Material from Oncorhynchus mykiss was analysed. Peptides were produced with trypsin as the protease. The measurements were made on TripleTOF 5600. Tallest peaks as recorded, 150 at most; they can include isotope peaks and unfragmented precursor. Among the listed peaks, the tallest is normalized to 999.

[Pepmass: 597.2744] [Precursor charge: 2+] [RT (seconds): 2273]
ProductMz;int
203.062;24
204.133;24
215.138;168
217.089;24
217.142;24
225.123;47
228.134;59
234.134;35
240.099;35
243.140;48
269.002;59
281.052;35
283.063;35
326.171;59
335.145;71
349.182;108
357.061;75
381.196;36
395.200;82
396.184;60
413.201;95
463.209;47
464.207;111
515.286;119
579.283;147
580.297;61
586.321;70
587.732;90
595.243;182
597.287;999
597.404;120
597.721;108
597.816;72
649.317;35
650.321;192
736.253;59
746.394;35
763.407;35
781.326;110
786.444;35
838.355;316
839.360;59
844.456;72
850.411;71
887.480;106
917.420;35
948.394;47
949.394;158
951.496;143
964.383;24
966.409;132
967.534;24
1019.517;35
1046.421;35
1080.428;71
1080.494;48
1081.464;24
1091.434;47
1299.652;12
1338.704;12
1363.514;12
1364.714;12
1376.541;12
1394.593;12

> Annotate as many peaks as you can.
228.134: b2+, 349.182: y3+, 395.200: b4-H2O+, 396.184: b4-NH3+, 464.207: y4+, 595.243: y5+, 781.326: y6+, 838.355: y7+, 839.360: y7+ iso1, 948.394: y8-H2O+, 949.394: y8-NH3+, 966.409: y8+

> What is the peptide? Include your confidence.
INQGWMDSSR
How sure: 99%
Close rivals: none close